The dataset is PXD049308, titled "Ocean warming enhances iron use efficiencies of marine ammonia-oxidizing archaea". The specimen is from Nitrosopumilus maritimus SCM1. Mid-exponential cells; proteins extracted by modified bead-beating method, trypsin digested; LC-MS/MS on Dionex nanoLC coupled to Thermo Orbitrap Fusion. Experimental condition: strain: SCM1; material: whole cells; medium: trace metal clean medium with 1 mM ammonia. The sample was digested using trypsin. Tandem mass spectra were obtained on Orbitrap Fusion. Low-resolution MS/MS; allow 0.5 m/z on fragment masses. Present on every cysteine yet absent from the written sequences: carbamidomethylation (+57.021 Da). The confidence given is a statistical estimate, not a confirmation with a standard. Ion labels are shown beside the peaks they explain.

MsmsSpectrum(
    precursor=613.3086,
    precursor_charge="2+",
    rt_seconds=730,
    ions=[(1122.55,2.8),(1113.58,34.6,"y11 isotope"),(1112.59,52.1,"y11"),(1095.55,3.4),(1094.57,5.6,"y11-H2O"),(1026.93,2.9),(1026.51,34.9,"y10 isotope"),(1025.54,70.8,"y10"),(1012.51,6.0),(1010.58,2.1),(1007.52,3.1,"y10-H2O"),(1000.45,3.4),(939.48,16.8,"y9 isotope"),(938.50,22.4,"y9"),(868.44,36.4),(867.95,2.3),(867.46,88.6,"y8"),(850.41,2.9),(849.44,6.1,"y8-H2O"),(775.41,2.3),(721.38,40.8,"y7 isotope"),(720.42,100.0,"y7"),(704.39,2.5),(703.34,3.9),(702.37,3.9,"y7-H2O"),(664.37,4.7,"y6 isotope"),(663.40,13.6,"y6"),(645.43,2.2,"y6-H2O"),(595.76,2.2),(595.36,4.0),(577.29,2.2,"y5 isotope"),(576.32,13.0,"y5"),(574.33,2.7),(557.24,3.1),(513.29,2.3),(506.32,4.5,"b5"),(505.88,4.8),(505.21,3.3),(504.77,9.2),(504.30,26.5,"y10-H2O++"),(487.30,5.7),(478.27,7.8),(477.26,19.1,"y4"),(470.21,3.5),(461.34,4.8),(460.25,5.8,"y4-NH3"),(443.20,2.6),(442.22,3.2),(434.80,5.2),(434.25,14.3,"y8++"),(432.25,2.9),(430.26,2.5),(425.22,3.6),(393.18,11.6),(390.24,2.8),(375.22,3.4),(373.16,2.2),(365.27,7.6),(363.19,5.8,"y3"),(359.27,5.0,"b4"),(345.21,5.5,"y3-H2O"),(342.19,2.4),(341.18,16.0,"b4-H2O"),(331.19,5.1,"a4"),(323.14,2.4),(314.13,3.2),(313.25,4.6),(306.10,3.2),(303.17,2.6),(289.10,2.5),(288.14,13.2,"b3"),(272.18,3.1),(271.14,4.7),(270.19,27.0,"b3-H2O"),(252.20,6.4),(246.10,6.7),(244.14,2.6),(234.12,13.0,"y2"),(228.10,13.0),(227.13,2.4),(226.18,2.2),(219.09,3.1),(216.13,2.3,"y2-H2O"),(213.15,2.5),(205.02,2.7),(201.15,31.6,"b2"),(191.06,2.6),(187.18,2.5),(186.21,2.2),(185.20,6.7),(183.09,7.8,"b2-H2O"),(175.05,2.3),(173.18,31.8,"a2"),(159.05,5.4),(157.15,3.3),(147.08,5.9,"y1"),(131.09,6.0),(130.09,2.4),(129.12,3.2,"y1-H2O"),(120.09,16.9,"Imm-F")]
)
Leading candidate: ISSAFGSVNESK
Reliability: almost certain
Theoretical neutral mass: 1224.5986 Da | Bonds covered: 11 of 11 | From protein: histidine kinase (Nmar_1349, A9A2K6) | Residues: 495-506